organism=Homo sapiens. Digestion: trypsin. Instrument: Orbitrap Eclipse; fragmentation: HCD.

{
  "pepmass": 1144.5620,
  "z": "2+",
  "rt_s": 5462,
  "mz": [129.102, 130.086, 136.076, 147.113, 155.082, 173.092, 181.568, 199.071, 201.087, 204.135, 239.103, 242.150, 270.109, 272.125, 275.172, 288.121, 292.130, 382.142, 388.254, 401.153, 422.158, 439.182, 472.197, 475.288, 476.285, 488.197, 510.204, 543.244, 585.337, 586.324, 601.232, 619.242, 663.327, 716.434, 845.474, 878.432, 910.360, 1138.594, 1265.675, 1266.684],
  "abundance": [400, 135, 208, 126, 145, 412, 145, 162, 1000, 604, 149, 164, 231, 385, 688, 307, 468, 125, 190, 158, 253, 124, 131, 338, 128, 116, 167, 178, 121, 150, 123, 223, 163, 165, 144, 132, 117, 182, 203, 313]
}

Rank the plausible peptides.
{"AEAESMYQIKYEELQSLAGK": "99%"}

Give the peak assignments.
{"147.113": "y1", "204.135": "y2", "275.172": "y3", "388.254": "y4", "475.288": "y5", "716.434": "y7", "845.474": "y8", "1265.675": "y11", "201.087": "b2", "272.125": "b3", "488.197": "b5", "619.242": "b6", "910.360": "b8", "129.102": "y1-H2O", "130.086": "y1-NH3", "585.337": "y6-H2O", "586.324": "y6-NH3", "601.232": "b6-H2O", "173.092": "a2", "242.150": "int QI", "270.109": "int AES-H2O", "288.121": "int AES", "292.130": "int YQ", "382.142": "int SMY", "422.158": "int YEE", "510.204": "int SMYQ", "136.076": "imm(Y)", "1266.684": "y11 iso1"}

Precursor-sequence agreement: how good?
Theory gives m/z 1144.5594; the error is then +2.3 ppm.

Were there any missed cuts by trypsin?
1, C-terminal to K10.

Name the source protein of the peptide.
Keratin, type II cytoskeletal 8 (KRT8, P05787), residues 276 to 295.

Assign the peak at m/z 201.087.
That's b2 at m/z 201.087, in other words the first 2 residues (AE), charge 1+.